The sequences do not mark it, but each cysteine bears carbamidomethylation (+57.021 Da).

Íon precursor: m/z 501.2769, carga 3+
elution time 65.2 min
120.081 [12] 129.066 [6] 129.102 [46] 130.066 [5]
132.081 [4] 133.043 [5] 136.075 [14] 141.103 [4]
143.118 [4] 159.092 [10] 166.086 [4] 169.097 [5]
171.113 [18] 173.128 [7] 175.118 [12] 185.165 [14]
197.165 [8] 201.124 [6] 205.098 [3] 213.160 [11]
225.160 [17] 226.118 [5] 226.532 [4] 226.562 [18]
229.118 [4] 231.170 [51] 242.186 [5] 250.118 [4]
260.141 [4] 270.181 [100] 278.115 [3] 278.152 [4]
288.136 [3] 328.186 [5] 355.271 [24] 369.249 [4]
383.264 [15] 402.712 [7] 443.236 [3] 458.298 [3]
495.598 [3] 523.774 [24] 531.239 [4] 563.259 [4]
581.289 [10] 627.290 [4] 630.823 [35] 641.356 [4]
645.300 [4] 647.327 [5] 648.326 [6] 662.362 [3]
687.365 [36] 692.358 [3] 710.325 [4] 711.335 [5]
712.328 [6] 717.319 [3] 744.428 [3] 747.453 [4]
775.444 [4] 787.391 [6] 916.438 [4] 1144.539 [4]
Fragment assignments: [(120.081, "Imm-F"), (136.075, "Imm-Y"), (175.118, "y1"), (225.160, "b2-NH3"), (242.186, "b2"), (328.186, "int LVD"), (402.712, "y5++"), (495.598, "prec-NH3+++"), (523.774, "y7++"), (581.289, "y8++"), (630.823, "y9++"), (641.356, "y4"), (687.365, "y10++"), (787.391, "y5-NH3"), (916.438, "y6-NH3"), (1144.539, "y8-NH3")]
Peptide: KLVDLEYYFRR
How sure: confident, 99%
Elemental formula: C71H108N18O18
Error: -0.0 ppm
Share of listed intensity explained: 29%
Backbone bonds with an ion: 7 of 10
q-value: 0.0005
Source protein: endopeptidase La (Ferpe_1974, H9UES9)
Measured neutral mass: 1500.809 Da

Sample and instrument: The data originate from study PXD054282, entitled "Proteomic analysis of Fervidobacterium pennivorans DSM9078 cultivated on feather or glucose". The sample originates from Fervidobacterium pennivorans DSM 9078. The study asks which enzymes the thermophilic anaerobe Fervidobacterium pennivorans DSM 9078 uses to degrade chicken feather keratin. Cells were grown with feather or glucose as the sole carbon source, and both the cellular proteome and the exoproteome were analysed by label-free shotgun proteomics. Recorded for this sample: strain: DSM 9078; genome: CP003260. Proteolytic enzyme: trypsin. The experiment used Orbitrap Exploris 480 as its mass spectrometer.